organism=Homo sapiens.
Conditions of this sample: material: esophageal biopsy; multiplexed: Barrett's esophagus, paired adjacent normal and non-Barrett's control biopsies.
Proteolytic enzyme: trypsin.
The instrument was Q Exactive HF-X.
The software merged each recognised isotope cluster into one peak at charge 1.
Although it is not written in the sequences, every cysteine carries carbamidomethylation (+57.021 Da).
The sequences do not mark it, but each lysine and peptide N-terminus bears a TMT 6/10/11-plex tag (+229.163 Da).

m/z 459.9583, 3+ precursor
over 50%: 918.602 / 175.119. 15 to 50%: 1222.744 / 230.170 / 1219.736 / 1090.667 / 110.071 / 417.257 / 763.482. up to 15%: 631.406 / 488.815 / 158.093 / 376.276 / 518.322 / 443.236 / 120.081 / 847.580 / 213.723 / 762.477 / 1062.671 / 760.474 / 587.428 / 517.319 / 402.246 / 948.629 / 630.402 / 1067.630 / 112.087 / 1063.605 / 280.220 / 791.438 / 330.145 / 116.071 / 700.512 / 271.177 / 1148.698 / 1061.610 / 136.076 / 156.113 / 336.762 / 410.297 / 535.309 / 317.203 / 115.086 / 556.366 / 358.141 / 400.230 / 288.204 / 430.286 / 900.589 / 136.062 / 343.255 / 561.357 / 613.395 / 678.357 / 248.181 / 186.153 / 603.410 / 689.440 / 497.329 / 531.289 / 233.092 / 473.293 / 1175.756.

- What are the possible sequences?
  KLFENLR (0.99)

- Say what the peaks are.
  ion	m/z
y1	175.119
y2	288.204
y3	402.246
y4	531.289
y5	678.357
y6	791.438
b1	587.428
b2	700.512
b3	847.580
b4++	488.815
b5	1090.667
y1-NH3	158.093
y2-NH3	271.177
a5	1062.671
p++	689.440
immonium R-NH3	112.087
immonium F	120.081
tag ion	230.170

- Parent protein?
  Phosphopentomutase (PGM2, Q96G03), residues 492 to 498.

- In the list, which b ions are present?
  b1, b2, b3, b4 and b5.